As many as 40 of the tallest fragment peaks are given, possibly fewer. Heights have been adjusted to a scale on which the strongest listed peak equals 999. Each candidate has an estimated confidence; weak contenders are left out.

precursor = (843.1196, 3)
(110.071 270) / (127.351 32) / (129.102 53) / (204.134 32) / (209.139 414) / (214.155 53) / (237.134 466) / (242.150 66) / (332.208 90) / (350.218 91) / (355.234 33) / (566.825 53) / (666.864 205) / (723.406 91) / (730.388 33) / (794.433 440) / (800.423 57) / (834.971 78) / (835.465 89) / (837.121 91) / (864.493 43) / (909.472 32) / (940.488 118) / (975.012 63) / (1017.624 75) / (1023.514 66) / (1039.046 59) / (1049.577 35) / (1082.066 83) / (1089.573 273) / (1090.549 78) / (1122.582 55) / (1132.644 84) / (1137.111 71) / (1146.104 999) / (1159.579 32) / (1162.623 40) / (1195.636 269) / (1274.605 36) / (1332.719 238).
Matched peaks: 1146.104 y21 2+, 237.134 b2, 794.433 y15 2+, 209.139 a2, 1089.573 y20 2+, 110.071 immonium H, 1195.636 y22 2+, 940.488 b8, 350.218 b3, 837.121 precursor-H2O 3+, 332.208 b3-H2O, 1132.644 y11, 1017.624 y10, 1137.111 y21-H2O 2+, 975.012 y18 2+, 1039.046 y19 2+, 566.825 y11 2+, 129.102 y1-H2O, 1162.623 b21 2+, 204.134 y2
Candidate peptides:
* HVITQFVDSRPDDRIGIVGFAGK (confidence 90%)
PTMs: none; Chemical formula: C113H179N33O33; Measured neutral mass: 2526.337 Da; Stretches of unproven order: F6-D8, S9-D12, R14-A21, G22-K23
Likely also present: QILPIVNGHAMQPLR (2+), giving 242.150 b2, 355.234 b3, 909.472 y8, 1023.514 y9, 1122.582 y10, 1332.719 y12

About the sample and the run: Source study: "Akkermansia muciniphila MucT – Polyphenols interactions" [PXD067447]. The sample derives from Akkermansia muciniphila ATCC BAA-835. Proteolysis was carried out with trypsin. Fragmentation was carried out by HCD, with Orbitrap Exploris 480 as the instrument.